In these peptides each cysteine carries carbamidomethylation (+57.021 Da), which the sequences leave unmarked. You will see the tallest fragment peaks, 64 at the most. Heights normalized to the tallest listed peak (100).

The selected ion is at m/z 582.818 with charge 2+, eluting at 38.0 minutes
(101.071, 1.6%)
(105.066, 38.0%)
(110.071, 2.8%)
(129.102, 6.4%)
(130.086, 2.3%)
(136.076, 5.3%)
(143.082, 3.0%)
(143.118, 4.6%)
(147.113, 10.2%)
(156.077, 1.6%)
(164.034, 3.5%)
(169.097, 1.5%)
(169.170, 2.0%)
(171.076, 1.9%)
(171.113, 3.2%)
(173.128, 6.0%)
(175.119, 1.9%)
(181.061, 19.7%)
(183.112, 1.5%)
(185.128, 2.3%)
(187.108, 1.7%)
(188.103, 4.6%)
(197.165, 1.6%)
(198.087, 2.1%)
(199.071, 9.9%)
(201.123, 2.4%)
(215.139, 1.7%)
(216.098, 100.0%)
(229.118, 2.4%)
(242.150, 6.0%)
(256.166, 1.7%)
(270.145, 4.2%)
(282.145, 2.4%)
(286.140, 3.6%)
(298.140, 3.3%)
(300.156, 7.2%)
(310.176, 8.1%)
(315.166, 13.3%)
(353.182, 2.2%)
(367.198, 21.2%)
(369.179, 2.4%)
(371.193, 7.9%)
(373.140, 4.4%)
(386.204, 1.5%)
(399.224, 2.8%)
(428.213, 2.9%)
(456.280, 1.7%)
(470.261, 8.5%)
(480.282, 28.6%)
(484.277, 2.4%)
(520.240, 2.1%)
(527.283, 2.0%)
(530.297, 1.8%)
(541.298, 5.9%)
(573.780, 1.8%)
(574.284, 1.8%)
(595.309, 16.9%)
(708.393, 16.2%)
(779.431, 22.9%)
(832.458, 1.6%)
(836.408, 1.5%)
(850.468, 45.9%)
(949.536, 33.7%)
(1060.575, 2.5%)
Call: SQVAALDLGYK - almost certain, 99%
Modified residues: none; Formula: C52H85N13O17; Theoretical neutral mass: 1163.6186 Da; Backbone bonds with an ion: 9 of 10; Protein match: NADH-ubiquinone oxidoreductase 75 kDa subunit, mitochondrial (NDUFS1, P28331); Position in protein: 521-531; Observed mass: 1163.621 Da
Matched peaks: 101.071 [immonium Q]; 129.102 [y1-H2O+]; 130.086 [y1-NH3+]; 136.076 [immonium Y]; 143.082 [AA internal]; 143.118 [VA-CO internal]; 147.113 [y1+]; 171.113 [VA internal]; 185.128 [AL internal]; 188.103 [a2+]; 198.087 [b2-H2O+]; 199.071 [b2-NH3+]; 201.123 [LD-CO internal]; 216.098 [b2+]; 229.118 [LD internal]; 242.150 [VAA internal]; 256.166 [AAL internal]; 286.140 [DLG internal]; 298.140 [b3-NH3+]; 300.156 [ALD internal]; 310.176 [y2+]; 315.166 [b3+]; 367.198 [y3+]; 369.179 [b4-NH3+]; 371.193 [AALD internal]; 386.204 [b4+]; 399.224 [LDLG internal]; 480.282 [y4+]; 530.297 [y10-H2O++]; 595.309 [y5+]; 708.393 [y6+]; 779.431 [y7+]; 832.458 [y8-H2O+]; 850.468 [y8+]; 949.536 [y9+]; 1060.575 [y10-NH3+]

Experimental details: Sample source (organism): Homo sapiens. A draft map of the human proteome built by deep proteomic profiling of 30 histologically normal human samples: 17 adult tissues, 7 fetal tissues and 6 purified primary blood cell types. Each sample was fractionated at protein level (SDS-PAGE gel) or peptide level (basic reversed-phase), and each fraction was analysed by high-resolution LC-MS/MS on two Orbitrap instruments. Sample conditions: clinical group: histologically normal; time: adult; material: kidney; extract: basic reversed-phase peptide fractionation; method: basic reversed-phase fractionation, LTQ Orbitrap Velos; fraction: 10. For these spectra the fragmentation method was HCD.